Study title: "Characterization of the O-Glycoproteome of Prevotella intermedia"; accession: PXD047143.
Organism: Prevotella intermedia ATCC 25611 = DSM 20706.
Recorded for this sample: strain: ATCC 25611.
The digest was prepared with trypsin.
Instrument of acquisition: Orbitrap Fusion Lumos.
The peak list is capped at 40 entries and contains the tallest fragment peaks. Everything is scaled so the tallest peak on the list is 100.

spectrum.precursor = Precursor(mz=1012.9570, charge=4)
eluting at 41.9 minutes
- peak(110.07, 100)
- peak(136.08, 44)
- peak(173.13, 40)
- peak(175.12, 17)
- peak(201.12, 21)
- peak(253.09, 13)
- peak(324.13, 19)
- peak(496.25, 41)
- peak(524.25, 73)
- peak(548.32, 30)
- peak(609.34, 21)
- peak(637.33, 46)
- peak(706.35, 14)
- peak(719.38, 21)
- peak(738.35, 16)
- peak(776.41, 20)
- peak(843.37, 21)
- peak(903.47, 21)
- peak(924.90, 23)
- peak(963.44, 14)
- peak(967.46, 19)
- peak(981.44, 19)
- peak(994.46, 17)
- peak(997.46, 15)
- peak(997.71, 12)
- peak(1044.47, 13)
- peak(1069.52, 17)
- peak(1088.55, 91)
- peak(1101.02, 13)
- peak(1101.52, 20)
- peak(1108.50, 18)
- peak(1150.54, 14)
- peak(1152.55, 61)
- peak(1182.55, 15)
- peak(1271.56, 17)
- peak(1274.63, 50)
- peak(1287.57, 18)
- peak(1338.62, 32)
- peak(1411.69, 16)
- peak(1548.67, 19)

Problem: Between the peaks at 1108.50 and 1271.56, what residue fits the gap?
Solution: For a gap of 163.06, the match is tyrosine (Y), with residue mass 163.06.

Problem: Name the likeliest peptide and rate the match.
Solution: SIADHIGGQDNYYNHYIYTGYQHWGQTM[Oxidation]GNPLYR 99%

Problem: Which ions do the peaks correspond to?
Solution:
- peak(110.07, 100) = imm(H)
- peak(136.08, 44) = imm(Y)
- peak(173.13, 40) = a2
- peak(175.12, 17) = y1
- peak(201.12, 21) = b2
- peak(253.09, 13) = DH internal
- peak(324.13, 19) = ADH internal
- peak(496.25, 41) = a5
- peak(524.25, 73) = b5
- peak(548.32, 30) = y4
- peak(609.34, 21) = a6
- peak(637.33, 46) = b6
- peak(706.35, 14) = y12-CH4SO 2+
- peak(719.38, 21) = y6
- peak(738.35, 16) = y12 2+
- peak(776.41, 20) = ?
- peak(843.37, 21) = b15 2+
- peak(903.47, 21) = y8-CH4SO
- peak(924.90, 23) = b16 2+
- peak(963.44, 14) = ?
- peak(967.46, 19) = y8
- peak(981.44, 19) = b17 2+
- peak(994.46, 17) = b10
- peak(997.46, 15) = ?
- peak(997.71, 12) = ?
- peak(1044.47, 13) = y17 2+
- peak(1069.52, 17) = ?
- peak(1088.55, 91) = y10-CH4SO
- peak(1101.02, 13) = y18 2+
- peak(1101.52, 20) = y18 2+ isotope
- peak(1108.50, 18) = b11
- peak(1150.54, 14) = y19-CH4SO 2+
- peak(1152.55, 61) = y10
- peak(1182.55, 15) = y19 2+
- peak(1271.56, 17) = b12
- peak(1274.63, 50) = y11-CH4SO
- peak(1287.57, 18) = b22 2+
- peak(1338.62, 32) = y11
- peak(1411.69, 16) = y12-CH4SO
- peak(1548.67, 19) = b14

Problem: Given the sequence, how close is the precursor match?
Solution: From the calculated m/z, 1012.9579, an error of -0.8 ppm follows.

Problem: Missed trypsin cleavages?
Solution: It has none.

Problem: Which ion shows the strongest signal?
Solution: That's imm(H) at m/z 110.07, in other words the immonium ion of histidine.